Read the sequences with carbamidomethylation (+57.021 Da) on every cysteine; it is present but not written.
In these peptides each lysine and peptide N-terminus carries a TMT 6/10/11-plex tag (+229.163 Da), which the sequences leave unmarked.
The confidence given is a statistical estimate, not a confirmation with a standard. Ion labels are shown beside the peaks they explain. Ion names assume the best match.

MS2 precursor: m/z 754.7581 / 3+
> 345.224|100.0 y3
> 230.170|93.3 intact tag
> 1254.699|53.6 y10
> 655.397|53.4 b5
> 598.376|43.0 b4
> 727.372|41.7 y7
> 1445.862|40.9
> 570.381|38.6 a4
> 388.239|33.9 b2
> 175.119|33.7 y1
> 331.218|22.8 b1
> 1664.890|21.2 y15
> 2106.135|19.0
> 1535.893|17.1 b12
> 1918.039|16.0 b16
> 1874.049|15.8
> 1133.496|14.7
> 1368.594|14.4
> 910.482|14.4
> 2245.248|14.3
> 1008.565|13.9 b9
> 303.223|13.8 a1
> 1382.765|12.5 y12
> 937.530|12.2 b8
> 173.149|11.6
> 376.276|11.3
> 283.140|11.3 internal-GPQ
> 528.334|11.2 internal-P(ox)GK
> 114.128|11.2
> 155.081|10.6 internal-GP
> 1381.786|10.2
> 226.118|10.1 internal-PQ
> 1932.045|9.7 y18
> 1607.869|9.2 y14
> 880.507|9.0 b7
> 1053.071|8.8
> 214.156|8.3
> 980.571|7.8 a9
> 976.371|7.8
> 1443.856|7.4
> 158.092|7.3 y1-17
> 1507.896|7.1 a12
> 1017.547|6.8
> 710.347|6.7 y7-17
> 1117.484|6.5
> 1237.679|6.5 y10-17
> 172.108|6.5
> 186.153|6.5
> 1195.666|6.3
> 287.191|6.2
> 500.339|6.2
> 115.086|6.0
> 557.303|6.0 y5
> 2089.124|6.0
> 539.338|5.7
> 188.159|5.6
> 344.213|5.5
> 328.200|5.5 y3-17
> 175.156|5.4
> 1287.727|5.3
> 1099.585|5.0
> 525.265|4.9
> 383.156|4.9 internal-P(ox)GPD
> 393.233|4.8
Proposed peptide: TGPIGPQGAP(ox)GKP(ox)GPDGLR
ID confidence: 75%
Lower-ranked matches: nothing close
Precursor neutral mass: 2261.252 Da

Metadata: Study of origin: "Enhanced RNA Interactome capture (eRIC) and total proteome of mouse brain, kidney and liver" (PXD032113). Sample origin: Mus musculus. Proteins were digested with trypsin. Instrument: Orbitrap Fusion Lumos.